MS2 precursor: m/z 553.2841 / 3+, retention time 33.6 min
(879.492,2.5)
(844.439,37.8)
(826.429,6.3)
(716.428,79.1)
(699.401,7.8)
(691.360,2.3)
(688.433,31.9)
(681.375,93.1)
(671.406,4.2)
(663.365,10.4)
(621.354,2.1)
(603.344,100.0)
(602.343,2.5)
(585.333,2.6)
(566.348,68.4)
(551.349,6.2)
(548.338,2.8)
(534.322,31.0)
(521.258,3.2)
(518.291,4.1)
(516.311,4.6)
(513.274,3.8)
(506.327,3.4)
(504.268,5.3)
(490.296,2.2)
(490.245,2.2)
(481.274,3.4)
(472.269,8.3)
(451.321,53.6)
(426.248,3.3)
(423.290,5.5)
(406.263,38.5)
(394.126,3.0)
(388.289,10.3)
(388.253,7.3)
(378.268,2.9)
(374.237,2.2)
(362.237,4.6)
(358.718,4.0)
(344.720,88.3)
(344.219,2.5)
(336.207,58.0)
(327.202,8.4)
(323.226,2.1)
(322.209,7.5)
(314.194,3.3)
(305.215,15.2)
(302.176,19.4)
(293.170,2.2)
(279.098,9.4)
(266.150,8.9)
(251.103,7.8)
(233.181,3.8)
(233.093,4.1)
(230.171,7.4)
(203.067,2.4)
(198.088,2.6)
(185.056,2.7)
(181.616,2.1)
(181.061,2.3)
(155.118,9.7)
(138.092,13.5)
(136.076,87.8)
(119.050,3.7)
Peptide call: [TMTpro]-TQS[Phospho]IYDDK[TMTpro]
Match probability: 99%
Other contenders: -
PTMs: a TMTpro tag on the N-terminus, phosphorylation on S3 and a TMTpro tag on K8; Molecular formula: C57[13C]14H115N12[15N]4O26P; Theoretical neutral mass: 1656.8257 Da; Bond coverage: 6 of 7; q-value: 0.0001; Precursor neutral mass: 1656.830 Da
Fragment matches: 136.076 = immonium Y | 251.103 = int. YD-CO | 279.098 = int. YD | 305.215 = whole tag | 378.268 = a1 | 394.126 = int. YDD | 406.263 = b1 | 451.321 = y1 | 506.327 = a2 | 516.311 = b2-H2O | 534.322 = b2 | 548.338 = y2-H2O | 566.348 = y2 | 603.344 = b3-H3PO4 | 663.365 = y3-H2O | 681.375 = y3 | 716.428 = b4-H3PO4 | 826.429 = y4-H2O | 844.439 = y4 | 879.492 = b5-H3PO4

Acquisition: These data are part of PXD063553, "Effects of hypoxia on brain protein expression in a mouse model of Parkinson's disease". The sample was taken from Mus musculus. Conditions of this sample: strain: C57BL/6J; material: substantia nigra; extract: phosphopeptide enrichment (Fe-NTA); method: TMTpro multiplex, Orbitrap LC-MS/MS; mixed conditions: alpha-synuclein monomer or preformed fibril injection, normoxia (21% oxygen) or hypoxia (11% oxygen). The proteins were cleaved with trypsin. Dissociation method: HCD.